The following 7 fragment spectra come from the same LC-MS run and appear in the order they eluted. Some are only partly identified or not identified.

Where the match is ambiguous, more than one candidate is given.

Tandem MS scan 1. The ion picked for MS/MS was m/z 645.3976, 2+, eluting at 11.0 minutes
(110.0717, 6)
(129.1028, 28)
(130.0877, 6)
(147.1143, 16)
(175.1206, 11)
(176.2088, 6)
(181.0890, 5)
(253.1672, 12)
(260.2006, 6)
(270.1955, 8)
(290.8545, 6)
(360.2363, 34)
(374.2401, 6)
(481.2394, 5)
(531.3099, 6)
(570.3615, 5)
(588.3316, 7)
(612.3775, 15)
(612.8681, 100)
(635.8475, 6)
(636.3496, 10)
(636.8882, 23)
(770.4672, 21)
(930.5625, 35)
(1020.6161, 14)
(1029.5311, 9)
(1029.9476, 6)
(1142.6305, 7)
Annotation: immonium H (110.0717) | y1+ (175.1206) | b2-NH3+ (253.1672) | b2+ (270.1955) | y3+ (360.2363) | precursor-NH3++ (636.8882) | y7+ (770.4672) | b8+ (930.5625) | y9+ (1020.6161)
Putative peptide: IRHLPVVDKGR (0.80)

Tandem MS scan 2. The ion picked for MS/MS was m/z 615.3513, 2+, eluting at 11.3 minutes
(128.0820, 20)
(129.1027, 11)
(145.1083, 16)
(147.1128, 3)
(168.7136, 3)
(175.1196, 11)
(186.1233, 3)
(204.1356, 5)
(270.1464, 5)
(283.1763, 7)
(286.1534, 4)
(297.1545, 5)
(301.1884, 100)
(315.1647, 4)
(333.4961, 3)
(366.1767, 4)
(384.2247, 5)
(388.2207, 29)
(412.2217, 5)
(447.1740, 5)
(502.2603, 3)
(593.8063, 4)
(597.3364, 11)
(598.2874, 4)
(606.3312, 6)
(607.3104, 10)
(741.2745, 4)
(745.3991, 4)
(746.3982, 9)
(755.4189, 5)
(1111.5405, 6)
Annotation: none
Putative peptide: unassigned

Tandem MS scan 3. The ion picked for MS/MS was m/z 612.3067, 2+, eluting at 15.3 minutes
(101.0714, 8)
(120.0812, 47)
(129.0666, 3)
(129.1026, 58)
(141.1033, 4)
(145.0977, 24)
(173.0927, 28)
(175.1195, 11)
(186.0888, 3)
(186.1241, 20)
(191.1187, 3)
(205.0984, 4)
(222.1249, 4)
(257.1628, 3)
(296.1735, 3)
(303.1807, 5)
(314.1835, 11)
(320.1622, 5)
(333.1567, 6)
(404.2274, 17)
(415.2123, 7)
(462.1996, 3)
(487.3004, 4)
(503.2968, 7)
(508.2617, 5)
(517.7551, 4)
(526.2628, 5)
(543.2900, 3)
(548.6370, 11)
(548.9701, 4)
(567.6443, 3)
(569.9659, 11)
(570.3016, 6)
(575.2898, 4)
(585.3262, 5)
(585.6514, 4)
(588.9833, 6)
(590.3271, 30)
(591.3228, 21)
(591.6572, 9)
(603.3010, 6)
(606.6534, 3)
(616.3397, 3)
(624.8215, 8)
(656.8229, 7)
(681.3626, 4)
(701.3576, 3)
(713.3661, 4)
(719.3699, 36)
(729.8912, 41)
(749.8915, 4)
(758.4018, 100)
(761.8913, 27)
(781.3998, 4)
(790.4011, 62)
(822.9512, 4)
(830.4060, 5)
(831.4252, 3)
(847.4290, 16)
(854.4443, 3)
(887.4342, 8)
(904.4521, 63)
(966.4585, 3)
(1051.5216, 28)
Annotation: none
Putative peptide: no confident match

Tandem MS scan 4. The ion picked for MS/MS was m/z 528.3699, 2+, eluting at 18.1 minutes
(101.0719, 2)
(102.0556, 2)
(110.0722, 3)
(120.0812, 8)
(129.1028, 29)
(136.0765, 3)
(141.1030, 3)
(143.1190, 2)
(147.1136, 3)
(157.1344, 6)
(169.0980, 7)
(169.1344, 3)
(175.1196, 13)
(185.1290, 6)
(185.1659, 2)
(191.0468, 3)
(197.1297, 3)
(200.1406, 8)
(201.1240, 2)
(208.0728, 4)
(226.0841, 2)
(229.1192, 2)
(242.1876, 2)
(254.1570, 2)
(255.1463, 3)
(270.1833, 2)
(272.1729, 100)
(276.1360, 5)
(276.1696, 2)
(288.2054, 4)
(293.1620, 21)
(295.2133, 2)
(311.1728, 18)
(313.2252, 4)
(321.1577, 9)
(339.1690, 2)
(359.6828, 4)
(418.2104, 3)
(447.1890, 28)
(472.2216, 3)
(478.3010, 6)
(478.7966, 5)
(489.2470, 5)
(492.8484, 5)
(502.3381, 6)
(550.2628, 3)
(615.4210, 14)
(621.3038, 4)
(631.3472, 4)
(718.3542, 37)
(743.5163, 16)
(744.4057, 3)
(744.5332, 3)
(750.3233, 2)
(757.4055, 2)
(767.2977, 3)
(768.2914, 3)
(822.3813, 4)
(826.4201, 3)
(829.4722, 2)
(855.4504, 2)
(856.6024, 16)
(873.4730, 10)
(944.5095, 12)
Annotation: y1+ (175.1196) | b2+ (200.1406) | y2+ (288.2054) | b3-H2O+ (295.2133) | b3+ (313.2252) | y8++ (492.8484) | y4+ (502.3381) | y5+ (615.4210) | y6+ (743.5163) | y7+ (856.6024)
Putative peptide: AKLKITLIR (0.98)

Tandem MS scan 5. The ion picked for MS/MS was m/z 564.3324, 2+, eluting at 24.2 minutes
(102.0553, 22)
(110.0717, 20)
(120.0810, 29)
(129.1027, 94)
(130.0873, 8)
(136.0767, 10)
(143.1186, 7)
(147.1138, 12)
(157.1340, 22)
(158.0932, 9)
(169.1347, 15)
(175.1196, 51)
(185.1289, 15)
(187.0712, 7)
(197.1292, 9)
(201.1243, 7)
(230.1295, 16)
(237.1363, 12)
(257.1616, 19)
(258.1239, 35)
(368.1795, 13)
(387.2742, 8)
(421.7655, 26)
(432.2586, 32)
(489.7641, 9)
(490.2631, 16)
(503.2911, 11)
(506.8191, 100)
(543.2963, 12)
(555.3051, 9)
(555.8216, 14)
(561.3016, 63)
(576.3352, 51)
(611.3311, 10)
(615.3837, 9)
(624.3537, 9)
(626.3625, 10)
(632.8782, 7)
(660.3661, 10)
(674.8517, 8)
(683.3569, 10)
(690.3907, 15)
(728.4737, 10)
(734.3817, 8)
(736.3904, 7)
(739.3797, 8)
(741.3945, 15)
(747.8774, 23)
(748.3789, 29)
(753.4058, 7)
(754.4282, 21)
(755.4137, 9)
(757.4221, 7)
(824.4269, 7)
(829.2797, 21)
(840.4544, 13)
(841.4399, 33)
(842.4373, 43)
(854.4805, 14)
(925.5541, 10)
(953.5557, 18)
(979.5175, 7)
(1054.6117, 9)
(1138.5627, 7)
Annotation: immonium E (102.0553) | y1-NH3+ (158.0932) | y1+ (175.1196) | b2+ (187.0712) | y2-NH3+ (257.1616) | y3+ (387.2742) | y9++ (506.8191) | precursor-NH3++ (555.8216) | y5+ (615.3837) | y6+ (728.4737) | b7+ (741.3945) | b8+ (854.4805) | a9+ (925.5541) | b9+ (953.5557)
Putative peptide: DAGRLVELVR (0.95)

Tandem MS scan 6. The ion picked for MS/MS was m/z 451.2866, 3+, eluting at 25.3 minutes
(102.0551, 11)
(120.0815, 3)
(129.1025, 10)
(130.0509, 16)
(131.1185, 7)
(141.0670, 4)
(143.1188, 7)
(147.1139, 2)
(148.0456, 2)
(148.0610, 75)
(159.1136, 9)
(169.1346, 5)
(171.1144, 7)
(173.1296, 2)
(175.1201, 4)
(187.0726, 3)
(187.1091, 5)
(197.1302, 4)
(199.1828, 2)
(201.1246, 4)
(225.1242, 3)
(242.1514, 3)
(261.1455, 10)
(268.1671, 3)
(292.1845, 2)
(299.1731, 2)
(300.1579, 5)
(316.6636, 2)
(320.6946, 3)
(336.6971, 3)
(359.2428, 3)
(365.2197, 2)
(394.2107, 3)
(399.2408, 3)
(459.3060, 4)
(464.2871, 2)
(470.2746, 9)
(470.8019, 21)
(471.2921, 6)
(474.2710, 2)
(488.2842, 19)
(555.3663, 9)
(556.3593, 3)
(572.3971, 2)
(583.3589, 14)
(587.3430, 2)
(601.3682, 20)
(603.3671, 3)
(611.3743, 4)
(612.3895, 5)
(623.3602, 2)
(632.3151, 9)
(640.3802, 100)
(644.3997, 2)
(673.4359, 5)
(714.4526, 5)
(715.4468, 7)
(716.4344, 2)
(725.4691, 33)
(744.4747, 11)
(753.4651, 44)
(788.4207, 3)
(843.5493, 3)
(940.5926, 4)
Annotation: y1+ (175.1201) | b2-NH3+ (225.1242) | b2+ (242.1514) | b3+ (299.1731) | y4+ (459.3060) | y9++ (470.8019) | y5-NH3+ (555.3663) | y5+ (572.3971) | y12-NH3++ (611.3743) | y6+ (673.4359) | y7+ (744.4747) | y8+ (843.5493) | y9+ (940.5926)
Putative peptide: LQGLPVATIVKGR (0.90)

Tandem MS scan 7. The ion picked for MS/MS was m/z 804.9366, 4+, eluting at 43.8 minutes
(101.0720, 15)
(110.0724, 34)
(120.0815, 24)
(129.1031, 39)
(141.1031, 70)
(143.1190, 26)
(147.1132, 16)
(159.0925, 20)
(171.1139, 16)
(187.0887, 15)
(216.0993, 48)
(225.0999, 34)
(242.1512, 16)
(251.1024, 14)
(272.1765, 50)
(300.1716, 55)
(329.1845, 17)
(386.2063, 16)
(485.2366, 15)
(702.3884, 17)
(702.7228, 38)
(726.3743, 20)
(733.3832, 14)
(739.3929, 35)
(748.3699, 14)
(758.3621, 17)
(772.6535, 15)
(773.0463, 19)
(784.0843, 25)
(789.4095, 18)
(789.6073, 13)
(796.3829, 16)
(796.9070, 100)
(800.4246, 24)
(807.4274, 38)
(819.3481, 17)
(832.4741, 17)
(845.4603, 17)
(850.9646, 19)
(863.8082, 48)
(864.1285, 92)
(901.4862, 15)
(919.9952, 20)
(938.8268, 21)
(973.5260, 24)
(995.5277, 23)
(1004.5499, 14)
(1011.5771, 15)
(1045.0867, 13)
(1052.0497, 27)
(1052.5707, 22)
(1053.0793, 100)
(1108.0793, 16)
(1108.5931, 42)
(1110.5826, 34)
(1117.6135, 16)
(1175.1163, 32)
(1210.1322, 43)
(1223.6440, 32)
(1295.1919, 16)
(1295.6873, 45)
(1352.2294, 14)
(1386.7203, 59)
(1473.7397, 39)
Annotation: immonium Q (101.0720) | immonium H (110.0724) | y1-H2O+ (129.1031) | y1+ (147.1132) | immonium W (159.0925) | internal GIA (242.1512) | a2+ (272.1765) | b2+ (300.1716) | internal SQL (329.1845) | internal SQLG (386.2063) | y19+++ (702.3884) | y19+++ iso1 (702.7228) | y14++ (800.4246) | y15++ (850.9646) | y25+++ (901.4862) | y18-H2O++ (995.5277) | y18++ (1004.5499) | y19++ (1053.0793) | y20-H2O++ (1108.0793) | y20-NH3++ (1108.5931) | y22++ (1210.1322) | y24++ (1295.1919) | y24++ iso1 (1295.6873)
Putative peptide: IWSQLGIADQPGLHTWESLSWGRLPAGIK (0.90)
Another precursor seems to contribute: HSYLDYAMSVIVGR, charge 2, m/z 805.91; its peaks: b2+ (225.0999) | y8+ (832.4741) | y11+ (1223.6440) | y12+ (1386.7203) | y13+ (1473.7397)

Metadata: This sample is of Desulfofundulus sp. TPOSR origin. Sample details: strain: TPOSR (DSM 110707); genome: GCF_011393055.1; material: cells; treatment: lactate (20 mM) as electron donor; time: mid-exponential phase. Proteins were cut into peptides with trypsin. The instrument was Orbitrap Exploris 480, and the fragmentation method was HCD.